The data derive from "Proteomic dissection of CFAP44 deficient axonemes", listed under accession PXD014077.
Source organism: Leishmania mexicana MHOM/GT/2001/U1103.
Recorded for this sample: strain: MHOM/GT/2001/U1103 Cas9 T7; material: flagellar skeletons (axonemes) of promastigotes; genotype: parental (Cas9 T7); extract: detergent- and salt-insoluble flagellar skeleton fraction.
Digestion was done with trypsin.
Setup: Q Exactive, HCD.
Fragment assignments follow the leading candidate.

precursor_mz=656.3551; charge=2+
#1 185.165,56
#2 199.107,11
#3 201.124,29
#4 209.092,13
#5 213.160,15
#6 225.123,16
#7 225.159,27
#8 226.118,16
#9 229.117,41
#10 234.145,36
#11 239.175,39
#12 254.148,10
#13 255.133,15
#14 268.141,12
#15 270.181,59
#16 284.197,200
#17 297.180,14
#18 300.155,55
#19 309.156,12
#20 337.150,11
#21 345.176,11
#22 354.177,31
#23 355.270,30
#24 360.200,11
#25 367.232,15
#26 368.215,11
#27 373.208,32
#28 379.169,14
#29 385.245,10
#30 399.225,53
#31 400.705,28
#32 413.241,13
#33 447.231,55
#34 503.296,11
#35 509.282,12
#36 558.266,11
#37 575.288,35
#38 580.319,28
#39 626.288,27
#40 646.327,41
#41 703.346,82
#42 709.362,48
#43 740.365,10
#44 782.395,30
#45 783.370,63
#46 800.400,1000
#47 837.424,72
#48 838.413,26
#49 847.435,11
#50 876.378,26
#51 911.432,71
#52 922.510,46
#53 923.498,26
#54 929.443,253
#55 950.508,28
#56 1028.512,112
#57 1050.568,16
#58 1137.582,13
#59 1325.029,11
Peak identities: y3 +GQR 360.200; y4 +S 447.231; y5 +Q 575.288; y6 +A 646.327; y7 +G 703.346; y8 +P 800.400; y8^2 400.705; y9 +E 929.443; y10 +V 1028.512; b3 +LGL 284.197; b12 1137.582; y5-NH3 558.266; y8-H2O 782.395; y8-NH3 783.370; y9-H2O 911.432; internal-LV-CO 185.165; internal-VE-CO 201.124; internal-LV 213.160; internal-PGA 226.118; internal-VE 229.117; internal-GLV 270.181; internal-PGAQ 354.177; internal-GLVE 399.225
Interpretation: LGLVEPGAQSGQR
P(correct): 0.99
Modified residues: none; Elemental formula: C55H94N18O19; Cleavages seen: 9 of 12; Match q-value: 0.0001; Precursor neutral mass: 1310.696 Da; Order not fixed by the main ion series: L1-L3, G11-Q12